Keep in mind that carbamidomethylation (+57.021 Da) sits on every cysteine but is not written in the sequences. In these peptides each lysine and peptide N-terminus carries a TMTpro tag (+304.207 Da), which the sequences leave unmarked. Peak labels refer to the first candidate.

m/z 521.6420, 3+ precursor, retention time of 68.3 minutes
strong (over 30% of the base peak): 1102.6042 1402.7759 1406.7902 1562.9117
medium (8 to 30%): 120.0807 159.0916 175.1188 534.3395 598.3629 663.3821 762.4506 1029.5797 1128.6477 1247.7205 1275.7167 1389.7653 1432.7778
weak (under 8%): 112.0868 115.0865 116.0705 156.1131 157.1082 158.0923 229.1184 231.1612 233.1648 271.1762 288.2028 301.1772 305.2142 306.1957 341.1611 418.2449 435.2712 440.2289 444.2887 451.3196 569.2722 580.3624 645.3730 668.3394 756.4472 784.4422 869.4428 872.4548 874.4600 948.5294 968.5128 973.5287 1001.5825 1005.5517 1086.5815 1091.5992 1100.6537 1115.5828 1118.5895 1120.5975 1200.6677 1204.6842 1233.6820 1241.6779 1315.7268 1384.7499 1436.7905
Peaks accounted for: y(1) at 175.1188, y(2) at 288.2028, y(3) at 435.2712, y(4) at 534.3395, y(5) at 663.3821, y(6) at 762.4506, y(7) at 948.5294, y(8) at 1005.5517, y(9) at 1102.6042, b(1)²⁺ at 231.1612, b(6) at 1029.5797, b(7) at 1128.6477, b(8) at 1275.7167, y(1)-H2O at 157.1082, y(1)-NH3 at 158.0923, y(2)-NH3 at 271.1762, y(3)-NH3 at 418.2449, y(5)-H2O at 645.3730, b(3)-NH3 at 598.3629, b(4)-NH3 at 784.4422, a(6) at 1001.5825, a(7) at 1100.6537, a(8) at 1247.7205, prec at 1562.9117, VE internal at 229.1184, PGW internal at 341.1611, PGWV internal at 440.2289, PGWVE internal at 569.2722, PGWVEV internal at 668.3394, imm. R-NH3 at 112.0868, imm. F at 120.0807, imm. W at 159.0916, whole tag at 305.2142
Peptide call: RPGWVEVFIR [very strong]
Modified residues: only the fixed ones | Calculated monoisotopic mass: 1561.9054 Da | Precursor error: -0.8 ppm | Intensity explained: 59% | Source protein: Mitochondrial antiviral-signaling protein (Mavs, Q66HG9) | Position in protein: 65-74 | Species: Rattus norvegicus | Observed mass: 1561.904 Da

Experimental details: The sample was sourced from Rattus norvegicus. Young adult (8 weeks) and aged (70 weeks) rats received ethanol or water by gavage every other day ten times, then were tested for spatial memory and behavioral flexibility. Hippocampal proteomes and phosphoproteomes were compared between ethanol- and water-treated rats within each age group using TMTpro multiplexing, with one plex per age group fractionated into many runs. The sample: material: hippocampus; time: young adult (8 weeks old at start); tmt mix: ethanol gavage and water gavage rats; fraction: 16. The proteins were cleaved with trypsin. Data acquired on Q Exactive HF.